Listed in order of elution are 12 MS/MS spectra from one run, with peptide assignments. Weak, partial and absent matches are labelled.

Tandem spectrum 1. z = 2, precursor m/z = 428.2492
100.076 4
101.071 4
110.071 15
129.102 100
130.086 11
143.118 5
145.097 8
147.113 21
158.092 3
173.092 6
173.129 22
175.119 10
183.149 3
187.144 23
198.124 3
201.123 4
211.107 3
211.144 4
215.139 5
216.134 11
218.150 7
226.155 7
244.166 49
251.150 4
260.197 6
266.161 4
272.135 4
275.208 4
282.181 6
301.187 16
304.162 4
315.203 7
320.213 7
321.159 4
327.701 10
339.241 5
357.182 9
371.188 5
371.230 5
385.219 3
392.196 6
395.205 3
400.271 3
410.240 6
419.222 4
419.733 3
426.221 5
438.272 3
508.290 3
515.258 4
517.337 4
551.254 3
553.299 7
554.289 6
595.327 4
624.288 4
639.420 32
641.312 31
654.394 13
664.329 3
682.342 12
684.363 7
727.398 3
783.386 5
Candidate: KMAGHLAK
Certainty: low
Other candidates: nothing close
Identified fragments:
129.102 → y1-H2O
147.113 → y1
110.071 → H immonium
130.086 → y1-NH3
218.150 → y2
201.123 → y2-NH3
727.398 → y7
419.733 → p-NH3++
508.290 → y5-NH3

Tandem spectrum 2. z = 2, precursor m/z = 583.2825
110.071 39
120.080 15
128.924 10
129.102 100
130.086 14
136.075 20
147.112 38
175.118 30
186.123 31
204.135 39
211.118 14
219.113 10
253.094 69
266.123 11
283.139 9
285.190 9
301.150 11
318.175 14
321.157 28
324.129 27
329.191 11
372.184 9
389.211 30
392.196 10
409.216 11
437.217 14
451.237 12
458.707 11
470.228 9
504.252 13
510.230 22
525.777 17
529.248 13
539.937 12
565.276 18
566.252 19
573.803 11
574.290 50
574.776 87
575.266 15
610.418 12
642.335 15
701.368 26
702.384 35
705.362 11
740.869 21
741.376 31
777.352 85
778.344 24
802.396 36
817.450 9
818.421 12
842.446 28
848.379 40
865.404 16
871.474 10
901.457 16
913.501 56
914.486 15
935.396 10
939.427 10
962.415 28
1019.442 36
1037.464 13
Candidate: ARFETGDANGK
Certainty: medium
Other candidates: nothing close
Identified fragments:
129.102 → y1-H2O
574.776 → p-NH3++
777.352 → b7
848.379 → b8
204.135 → y2
147.112 → y1
1019.442 → b10
186.123 → y2-H2O
389.211 → y4
962.415 → b9
510.230 → b10++
120.080 → F immonium
318.175 → y3
130.086 → y1-NH3
211.118 → b2-NH3
504.252 → b4
301.150 → y3-NH3
372.184 → y4-NH3

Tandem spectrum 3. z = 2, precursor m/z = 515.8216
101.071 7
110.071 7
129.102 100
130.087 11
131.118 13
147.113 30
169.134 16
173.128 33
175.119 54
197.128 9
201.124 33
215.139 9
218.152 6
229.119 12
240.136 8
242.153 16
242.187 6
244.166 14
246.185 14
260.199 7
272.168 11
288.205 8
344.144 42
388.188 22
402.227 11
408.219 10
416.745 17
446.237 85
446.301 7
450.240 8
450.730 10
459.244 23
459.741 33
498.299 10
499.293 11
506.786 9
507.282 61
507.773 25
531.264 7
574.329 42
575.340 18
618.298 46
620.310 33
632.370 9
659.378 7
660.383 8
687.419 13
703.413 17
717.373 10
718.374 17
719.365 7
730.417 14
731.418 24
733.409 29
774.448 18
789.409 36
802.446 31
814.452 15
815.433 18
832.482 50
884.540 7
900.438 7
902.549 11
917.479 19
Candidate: none found

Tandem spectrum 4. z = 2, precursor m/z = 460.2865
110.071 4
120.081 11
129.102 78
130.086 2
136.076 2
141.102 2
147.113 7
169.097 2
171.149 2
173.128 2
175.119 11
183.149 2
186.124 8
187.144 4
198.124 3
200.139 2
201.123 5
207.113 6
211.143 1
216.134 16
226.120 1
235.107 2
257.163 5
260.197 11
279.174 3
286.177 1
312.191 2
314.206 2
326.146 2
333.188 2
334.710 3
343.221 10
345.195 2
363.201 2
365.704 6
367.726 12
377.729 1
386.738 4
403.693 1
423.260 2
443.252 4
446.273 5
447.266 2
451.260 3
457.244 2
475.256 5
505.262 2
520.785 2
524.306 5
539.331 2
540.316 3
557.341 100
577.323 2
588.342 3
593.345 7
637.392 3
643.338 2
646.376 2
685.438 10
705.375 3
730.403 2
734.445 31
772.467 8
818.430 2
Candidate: GKPITYIK
Certainty: fairly high
Other candidates: nothing close
Identified fragments:
129.102 → y1-H2O
734.445 → y6
367.726 → y6++
260.197 → y2
186.124 → b2
147.113 → y1
524.306 → y4
637.392 → y5
169.097 → b2-NH3
130.086 → y1-NH3
136.076 → Y immonium
423.260 → y3
Likely interfering peptide: STHFLGTR (2+, m/z 459.74): y1 175.119, b3 326.146, y3 333.188, y4 446.273, y5 593.345, y6 730.403

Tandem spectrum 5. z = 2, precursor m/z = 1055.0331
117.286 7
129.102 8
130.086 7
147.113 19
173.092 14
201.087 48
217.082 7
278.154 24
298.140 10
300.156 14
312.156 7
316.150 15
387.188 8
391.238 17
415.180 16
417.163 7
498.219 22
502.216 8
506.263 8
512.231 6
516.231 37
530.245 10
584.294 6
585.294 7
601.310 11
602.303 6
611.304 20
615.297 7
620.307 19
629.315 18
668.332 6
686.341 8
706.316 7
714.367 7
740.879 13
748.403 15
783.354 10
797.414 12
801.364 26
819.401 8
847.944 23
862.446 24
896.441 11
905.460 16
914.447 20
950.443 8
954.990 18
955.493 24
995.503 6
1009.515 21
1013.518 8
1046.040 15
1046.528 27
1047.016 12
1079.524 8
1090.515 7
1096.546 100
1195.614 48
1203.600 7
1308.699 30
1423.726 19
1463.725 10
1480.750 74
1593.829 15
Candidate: unassigned

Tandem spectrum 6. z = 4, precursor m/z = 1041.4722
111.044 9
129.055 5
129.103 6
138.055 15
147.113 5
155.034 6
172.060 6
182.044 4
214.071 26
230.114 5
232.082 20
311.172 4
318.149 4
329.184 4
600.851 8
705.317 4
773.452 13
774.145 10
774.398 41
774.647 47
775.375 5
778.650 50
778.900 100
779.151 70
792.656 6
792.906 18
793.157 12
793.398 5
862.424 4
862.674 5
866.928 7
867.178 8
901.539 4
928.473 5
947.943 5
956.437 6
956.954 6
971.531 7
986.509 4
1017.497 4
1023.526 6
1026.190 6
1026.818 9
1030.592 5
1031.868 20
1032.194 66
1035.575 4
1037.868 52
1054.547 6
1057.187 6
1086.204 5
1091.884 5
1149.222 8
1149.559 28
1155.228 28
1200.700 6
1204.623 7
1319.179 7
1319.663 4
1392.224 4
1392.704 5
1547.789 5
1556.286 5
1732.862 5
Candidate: no confident match

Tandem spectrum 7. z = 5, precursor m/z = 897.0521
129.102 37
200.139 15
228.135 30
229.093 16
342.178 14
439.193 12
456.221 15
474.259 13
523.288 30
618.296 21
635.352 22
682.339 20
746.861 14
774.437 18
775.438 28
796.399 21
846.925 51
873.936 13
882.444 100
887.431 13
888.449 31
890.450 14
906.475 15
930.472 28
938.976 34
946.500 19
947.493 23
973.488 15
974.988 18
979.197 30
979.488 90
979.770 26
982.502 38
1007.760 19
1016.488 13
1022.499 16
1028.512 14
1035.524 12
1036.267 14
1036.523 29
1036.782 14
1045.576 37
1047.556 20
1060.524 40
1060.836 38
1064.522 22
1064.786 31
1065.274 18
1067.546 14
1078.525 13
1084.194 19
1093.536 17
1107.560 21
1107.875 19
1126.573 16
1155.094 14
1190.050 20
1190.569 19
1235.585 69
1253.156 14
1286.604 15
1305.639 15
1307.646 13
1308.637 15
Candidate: unassigned

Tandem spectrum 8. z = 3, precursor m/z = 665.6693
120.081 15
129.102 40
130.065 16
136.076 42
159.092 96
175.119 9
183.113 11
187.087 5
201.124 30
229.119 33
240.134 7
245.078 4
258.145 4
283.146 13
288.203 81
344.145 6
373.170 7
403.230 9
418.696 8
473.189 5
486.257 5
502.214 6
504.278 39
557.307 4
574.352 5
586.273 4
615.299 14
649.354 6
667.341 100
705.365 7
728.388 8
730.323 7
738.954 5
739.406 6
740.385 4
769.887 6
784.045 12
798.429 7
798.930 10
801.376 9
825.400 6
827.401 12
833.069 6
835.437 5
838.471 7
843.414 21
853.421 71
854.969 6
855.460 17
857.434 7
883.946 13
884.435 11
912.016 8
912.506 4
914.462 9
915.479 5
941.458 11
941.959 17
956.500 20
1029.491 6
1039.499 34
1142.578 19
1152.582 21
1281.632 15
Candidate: not identified

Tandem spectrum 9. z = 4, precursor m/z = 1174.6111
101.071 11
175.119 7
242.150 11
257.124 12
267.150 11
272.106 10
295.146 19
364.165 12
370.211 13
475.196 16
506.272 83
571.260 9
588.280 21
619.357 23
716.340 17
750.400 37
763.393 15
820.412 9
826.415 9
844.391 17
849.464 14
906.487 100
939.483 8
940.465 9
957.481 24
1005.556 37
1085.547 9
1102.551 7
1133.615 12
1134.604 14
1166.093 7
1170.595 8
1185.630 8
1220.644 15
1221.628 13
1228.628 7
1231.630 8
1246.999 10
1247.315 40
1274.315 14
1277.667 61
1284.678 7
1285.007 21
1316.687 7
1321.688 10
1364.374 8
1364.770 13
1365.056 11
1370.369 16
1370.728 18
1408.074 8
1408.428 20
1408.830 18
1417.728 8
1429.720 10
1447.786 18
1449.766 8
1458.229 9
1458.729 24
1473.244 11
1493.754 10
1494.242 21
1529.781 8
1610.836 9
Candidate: no peptide assigned

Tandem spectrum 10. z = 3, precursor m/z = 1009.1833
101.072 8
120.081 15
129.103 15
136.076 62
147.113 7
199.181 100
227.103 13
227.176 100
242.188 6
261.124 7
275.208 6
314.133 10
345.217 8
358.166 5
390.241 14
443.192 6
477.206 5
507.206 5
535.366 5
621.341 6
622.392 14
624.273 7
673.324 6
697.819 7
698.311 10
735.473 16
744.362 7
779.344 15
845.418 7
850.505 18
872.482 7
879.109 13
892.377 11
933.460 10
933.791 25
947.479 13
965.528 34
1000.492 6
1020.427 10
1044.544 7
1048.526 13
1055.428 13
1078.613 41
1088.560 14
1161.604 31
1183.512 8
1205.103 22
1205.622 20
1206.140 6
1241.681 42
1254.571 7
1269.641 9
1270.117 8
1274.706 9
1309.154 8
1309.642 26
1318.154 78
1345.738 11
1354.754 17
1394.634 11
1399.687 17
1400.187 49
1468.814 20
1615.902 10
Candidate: not identified
Several fragments fit a peptide of similar m/z: AMLEDIAILTGGTVISEER (2+, m/z 1009.53): b6 673.324, b7 744.362, y9 947.479, y10 1048.526, y11 1161.604, y13 1345.738

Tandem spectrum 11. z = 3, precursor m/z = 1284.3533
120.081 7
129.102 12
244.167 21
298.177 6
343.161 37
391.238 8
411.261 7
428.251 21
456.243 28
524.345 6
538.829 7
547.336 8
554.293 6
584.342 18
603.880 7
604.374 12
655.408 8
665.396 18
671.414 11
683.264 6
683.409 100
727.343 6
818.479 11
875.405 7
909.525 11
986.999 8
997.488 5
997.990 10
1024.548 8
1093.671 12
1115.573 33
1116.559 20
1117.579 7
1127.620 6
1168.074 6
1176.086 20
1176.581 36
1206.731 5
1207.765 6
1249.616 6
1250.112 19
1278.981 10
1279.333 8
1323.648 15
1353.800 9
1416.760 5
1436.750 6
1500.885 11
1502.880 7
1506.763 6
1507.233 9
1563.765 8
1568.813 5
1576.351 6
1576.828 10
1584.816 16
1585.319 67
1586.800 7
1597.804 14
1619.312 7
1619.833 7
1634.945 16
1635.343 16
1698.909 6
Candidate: unassigned

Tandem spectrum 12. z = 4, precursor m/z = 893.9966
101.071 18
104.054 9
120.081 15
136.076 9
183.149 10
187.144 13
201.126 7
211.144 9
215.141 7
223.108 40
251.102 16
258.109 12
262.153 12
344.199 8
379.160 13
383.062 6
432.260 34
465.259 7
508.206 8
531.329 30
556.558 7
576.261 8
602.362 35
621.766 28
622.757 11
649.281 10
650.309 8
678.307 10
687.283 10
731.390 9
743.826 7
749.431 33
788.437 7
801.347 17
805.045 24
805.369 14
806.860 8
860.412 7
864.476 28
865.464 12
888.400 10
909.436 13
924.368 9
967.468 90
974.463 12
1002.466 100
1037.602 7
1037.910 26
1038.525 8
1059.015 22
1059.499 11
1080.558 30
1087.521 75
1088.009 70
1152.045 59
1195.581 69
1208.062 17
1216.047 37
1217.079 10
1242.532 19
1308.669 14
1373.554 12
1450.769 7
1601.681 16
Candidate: no reliable match

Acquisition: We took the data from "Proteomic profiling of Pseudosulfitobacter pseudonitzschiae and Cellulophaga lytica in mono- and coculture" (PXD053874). Species in the dataset: Cellulophaga lytica and Pseudosulfitobacter pseudonitzschiae. Cells harvested from RMAR agar plates, lysed in SDS/DTT buffer by sonication, digested using protein aggregation capture on microparticles; nano-LC (nLC1000) Orbitrap Exploris 480 data-dependent MS/MS, label-free quantification with MaxQuant. Experimental condition: material: cells from agar colonies; medium: RMAR agar (1.2% agar). Proteins were subjected to digestion with trypsin. The peptide ions were fragmented by HCD; the mass spectrometer was Orbitrap Exploris 480.